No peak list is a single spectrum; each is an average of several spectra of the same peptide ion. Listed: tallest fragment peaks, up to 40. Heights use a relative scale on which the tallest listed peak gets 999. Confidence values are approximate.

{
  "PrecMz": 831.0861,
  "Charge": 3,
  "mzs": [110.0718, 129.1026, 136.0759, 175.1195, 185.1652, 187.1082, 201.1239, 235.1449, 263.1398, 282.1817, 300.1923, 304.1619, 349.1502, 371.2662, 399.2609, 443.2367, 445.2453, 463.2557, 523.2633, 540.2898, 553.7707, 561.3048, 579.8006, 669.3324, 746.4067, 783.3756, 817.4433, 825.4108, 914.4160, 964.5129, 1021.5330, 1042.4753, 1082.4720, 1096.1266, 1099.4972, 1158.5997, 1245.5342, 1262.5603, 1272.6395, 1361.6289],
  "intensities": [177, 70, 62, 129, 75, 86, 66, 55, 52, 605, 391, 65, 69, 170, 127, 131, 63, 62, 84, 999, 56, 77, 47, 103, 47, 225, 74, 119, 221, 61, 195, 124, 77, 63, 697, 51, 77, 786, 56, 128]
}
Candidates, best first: {"KINNHNANEAINHGFALVTEER": 0.90}
PTMs: none | Share of listed intensity explained: 16% | Order not shown by the fragments: K1-A10, L17-E20
Labelled peaks:
175.1195,y1
304.1619,y2
746.4067,y6
817.4433,y7
964.5129,y8
1021.5330,y9
1158.5997,y10
579.8006,y10 2+
1272.6395,y11
553.7707,b10 2+
825.4108,precursor-NH3 3+
110.0718,H immonium

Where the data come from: Species of origin: Escherichia coli. The data were collected using HCD fragmentation.